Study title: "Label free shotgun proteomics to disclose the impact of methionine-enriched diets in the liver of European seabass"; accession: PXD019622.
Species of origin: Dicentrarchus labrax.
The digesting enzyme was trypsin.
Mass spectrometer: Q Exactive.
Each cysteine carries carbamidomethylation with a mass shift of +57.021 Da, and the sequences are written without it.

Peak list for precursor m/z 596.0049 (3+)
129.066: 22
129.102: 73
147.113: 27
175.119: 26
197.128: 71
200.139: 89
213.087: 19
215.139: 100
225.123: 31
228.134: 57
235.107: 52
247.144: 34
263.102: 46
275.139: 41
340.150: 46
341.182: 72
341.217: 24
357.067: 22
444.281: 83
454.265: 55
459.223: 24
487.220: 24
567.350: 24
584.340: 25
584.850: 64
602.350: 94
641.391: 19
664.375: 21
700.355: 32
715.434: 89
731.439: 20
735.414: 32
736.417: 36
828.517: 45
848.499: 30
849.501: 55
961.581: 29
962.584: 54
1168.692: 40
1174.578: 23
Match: EIDFLPDKLLGTPSLK - 90%
Modifications: none; Elemental formula: C83H136N18O25; Calculated monoisotopic mass: 1784.9924 Da; Explained intensity: 51%; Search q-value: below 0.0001; Order not fixed by the main ion series: E1-F4, P6-K8, G11-T12, P13-L15
Fragment assignments: 147.113 y1; 444.281 y4; 602.350 y6; 715.434 y7; 828.517 y8; 1168.692 y11; 584.850 y11++; 641.391 y12++; 129.102 y1-H2O; 584.340 y6-H2O; 225.123 b2-H2O; 340.150 b3-H2O; 487.220 b4-H2O; 215.139 a2; 341.182 int(PDK); 454.265 int(LPDK); 567.350 int(PDKLL)
Likely co-fragmented peptide: NIILAFAGTLR [z=2] - 175.119 y1; 228.134 b2; 341.217 b3; 664.375 y6; 735.414 y7; 848.499 y8; 961.581 y9